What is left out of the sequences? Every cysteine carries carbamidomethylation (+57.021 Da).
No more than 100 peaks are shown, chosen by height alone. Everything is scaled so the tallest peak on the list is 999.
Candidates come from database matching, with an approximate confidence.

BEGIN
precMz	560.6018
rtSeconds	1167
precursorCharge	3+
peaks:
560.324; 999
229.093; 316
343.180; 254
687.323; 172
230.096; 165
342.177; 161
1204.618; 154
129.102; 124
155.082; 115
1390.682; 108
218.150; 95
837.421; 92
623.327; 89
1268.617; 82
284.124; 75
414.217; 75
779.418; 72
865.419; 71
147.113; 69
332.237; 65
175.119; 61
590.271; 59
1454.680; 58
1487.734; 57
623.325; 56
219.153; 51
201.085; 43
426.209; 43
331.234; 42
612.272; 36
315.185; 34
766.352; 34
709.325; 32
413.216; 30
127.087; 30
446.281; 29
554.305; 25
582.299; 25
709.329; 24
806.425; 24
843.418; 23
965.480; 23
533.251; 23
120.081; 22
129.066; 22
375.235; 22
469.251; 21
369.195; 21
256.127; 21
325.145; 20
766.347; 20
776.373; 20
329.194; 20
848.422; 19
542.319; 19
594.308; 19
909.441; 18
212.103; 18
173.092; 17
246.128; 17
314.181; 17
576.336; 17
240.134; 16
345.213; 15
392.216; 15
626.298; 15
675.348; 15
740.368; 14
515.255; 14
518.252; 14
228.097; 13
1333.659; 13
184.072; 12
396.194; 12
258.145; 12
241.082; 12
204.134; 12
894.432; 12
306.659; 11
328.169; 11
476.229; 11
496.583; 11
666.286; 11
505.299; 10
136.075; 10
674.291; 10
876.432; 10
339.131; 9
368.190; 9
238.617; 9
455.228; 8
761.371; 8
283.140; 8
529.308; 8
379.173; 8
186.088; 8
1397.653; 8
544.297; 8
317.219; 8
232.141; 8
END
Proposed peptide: GAPGEPGRDGVPGGPGM[Oxidation]R, probability 0.99
Modified residues: oxidation on M17 | Elemental formula: C68H110N24O24S | Monoisotopic mass: 1678.7846 Da | Matched intensity: 22% | Cleavages seen: 11 of 17 | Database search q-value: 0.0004 | Protein: Collagen type III alpha 1 chain (COL3A1, A0A8C0MYN9) | Position in protein: 519-536 | Organism: Canis lupus | Measured neutral mass: 1678.784 Da | Order not shown by the fragments: G1-A2, P6-D9, G10-V11, G16-M17
Assignments: b2+ at 129.07; y1+ at 175.12; y4++ at 238.62; b4+ at 283.14; y3+ at 379.17; y5-CH4SO+ at 469.25; y4+ at 476.23; y5+ at 533.25; y6+ at 590.27; y7-CH4SO+ at 623.33; y13-NH3++ at 626.30; y7+ at 687.32; y16++ at 776.37; y9-CH4SO+ at 779.42; y9+ at 843.42; y13-CH4SO+ at 1204.62; y13+ at 1268.62; y14-CH4SO+ at 1333.66; y15-CH4SO+ at 1390.68; y14+ at 1397.65; y15+ at 1454.68; y16-CH4SO+ at 1487.73

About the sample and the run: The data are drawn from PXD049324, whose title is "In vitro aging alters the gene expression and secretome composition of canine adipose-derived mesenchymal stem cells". Species of origin: Canis lupus familiaris. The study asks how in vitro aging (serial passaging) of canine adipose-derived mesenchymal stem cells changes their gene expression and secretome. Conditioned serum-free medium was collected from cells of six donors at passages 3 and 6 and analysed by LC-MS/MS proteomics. Experimental condition: strain: adipose-derived mesenchymal stem cells; material: secretome (conditioned culture medium); health: healthy donor; medium: serum-free DMEM low glucose, 48 h; extract: TCA/deoxycholate protein precipitation, trypsin digest. The digestion used trypsin. The data come from Q Exactive Plus.